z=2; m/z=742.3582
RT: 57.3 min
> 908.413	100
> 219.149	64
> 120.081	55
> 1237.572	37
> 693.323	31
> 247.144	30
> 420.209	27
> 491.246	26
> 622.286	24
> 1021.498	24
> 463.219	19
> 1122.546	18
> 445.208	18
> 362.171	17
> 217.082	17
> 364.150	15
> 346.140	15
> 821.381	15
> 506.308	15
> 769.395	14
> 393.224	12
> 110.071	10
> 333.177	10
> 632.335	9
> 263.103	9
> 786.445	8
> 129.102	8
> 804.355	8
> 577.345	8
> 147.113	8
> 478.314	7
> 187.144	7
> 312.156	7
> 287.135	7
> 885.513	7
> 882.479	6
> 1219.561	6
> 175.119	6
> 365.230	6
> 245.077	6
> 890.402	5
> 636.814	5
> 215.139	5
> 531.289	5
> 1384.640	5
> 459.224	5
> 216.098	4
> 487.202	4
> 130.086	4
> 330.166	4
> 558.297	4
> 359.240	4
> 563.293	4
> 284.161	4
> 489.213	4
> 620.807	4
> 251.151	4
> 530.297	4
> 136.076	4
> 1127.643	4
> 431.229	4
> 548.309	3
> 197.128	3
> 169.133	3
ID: VFDTISQAMASGEK
Match confidence: 99%
Modifications: none
Calculated monoisotopic mass: 1482.7024 Da
Cleavages seen: 12 of 13
Measured neutral mass: 1482.702 Da
Identified fragments:
147.113,y1
333.177,y3
420.209,y4
491.246,y5
622.286,y6
693.323,y7
821.381,y8
908.413,y9
1021.498,y10
1122.546,y11
1237.572,y12
1384.640,y13
247.144,b2
362.171,b3
463.219,b4
129.102,y1-H2O
130.086,y1-NH3
804.355,y8-NH3
890.402,y9-H2O
1219.561,y12-H2O
445.208,b4-H2O
558.297,b5-H2O
219.149,a2
187.144,internal TI-CO
197.128,internal TI-H2O
215.139,internal TI
216.098,internal SQ
217.082,internal DT
263.103,internal FD
287.135,internal SQA
312.156,internal DTI-H2O
330.166,internal DTI
346.140,internal FDT-H2O
364.150,internal FDT
120.081,imm. F

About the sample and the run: The material is from Dehalobacter restrictus. The digesting enzyme was trypsin. Fragment spectra were generated by HCD and measured on Orbitrap Exploris 480.